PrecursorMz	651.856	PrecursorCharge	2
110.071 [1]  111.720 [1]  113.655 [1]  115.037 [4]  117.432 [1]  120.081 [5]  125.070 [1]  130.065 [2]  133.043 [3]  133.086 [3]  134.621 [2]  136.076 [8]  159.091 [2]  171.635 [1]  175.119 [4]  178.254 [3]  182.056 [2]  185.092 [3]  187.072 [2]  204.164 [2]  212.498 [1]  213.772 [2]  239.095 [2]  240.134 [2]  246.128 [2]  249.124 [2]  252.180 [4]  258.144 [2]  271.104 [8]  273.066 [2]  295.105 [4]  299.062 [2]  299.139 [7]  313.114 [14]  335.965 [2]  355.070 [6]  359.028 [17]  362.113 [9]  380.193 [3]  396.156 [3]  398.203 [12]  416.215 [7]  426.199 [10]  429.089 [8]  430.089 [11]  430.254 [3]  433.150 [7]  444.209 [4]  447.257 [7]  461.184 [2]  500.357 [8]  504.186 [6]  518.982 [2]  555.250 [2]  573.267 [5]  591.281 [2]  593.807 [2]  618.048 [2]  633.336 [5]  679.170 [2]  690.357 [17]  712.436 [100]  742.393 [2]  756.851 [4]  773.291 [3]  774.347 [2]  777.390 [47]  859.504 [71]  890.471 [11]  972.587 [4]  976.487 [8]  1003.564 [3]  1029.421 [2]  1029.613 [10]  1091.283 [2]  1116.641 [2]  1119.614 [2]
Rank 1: EGSGLFPDLLVR, probability 99%
Mods: none; Matched intensity: 47%; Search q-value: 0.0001; From protein: Dynein axonemal assembly factor 5 (DNAAF5, Q86Y56); Residues: 815-826; Protein's organism: Homo sapiens; Neutral mass: 1301.697 Da; Residues the ladder does not order: E1-G2, P7-D8, L9-V11
Annotation: 120.081 -> immonium F, 175.119 -> y1, 187.072 -> b2, 240.134 -> internal SGL-H2O, 258.144 -> internal SGL, 313.114 -> b4-H2O, 416.215 -> a5, 426.199 -> b5-H2O, 430.254 -> y7(2+), 444.209 -> b5, 500.357 -> y4, 573.267 -> b6-H2O, 591.281 -> b6, 712.436 -> y6, 859.504 -> y7, 972.587 -> y8, 1029.613 -> y9, 1116.641 -> y10

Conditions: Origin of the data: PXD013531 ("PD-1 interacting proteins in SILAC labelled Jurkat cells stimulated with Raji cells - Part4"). Sample: Homo sapiens. Jurkat-PD-1-OST cells mixed with SILAC heavy (Lys8/Arg10) Raji cells plus SEE, lysed in n-dodecyl-β-maltoside, Strep-Tactin affinity purification, trypsin digestion; Orbitrap Fusion Lumos HCD data-dependent acquisition. The sample: strain: Jurkat T cells with heavy-labelled Raji B cells; material: PD-1-OST affinity-purified complexes from cell lysate; extract: Strep-Tactin affinity purification. The enzyme used for digestion was trypsin. Spectrometer: Orbitrap Fusion Lumos. Fragments with a clear isotope pattern were recalculated as singly charged ions.